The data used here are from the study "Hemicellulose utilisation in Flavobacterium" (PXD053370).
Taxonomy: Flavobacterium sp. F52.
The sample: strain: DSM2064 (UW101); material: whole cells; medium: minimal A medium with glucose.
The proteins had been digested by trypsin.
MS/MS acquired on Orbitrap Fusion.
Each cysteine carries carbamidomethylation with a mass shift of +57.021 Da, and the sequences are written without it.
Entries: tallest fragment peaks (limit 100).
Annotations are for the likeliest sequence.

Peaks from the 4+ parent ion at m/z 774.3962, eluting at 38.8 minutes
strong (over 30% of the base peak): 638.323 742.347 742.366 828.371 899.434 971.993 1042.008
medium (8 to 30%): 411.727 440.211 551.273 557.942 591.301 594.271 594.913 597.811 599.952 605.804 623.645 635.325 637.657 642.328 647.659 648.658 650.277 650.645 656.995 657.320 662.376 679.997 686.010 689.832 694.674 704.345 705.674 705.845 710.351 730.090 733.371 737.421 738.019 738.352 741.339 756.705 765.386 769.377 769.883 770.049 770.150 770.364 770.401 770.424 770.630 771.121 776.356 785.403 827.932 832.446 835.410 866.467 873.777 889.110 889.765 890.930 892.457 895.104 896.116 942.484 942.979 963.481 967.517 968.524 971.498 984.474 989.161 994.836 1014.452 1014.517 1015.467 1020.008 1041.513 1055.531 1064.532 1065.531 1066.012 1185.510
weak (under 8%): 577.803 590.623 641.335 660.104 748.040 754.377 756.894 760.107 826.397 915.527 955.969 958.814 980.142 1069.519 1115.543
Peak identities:
- b11(2+), 605.804
- y12(2+), 662.376
- b7, 737.421
- p-H2O(4+), 769.883
- p-NH3(4+), 770.150
- p-NH3(4+) M+1, 770.401
- y15(2+), 827.932
- b8, 866.467
- y16(2+), 892.457
- y17(2+), 942.979
- b9, 967.517
- y18(2+), 971.498
- y18(2+) M+1, 971.993
- y19-H2O(2+), 1055.531
- y19(2+), 1064.532
Proposed peptide: LGNKPNLETWGTESEDLKGILHTEIDGK
Match confidence: fairly confident, 90%
Chemical formula: C135H216N36O47 | Calculated monoisotopic mass: 3093.5619 Da | Precursor error: -2.0 ppm | Intensity explained: 18% | Measured neutral mass: 3093.556 Da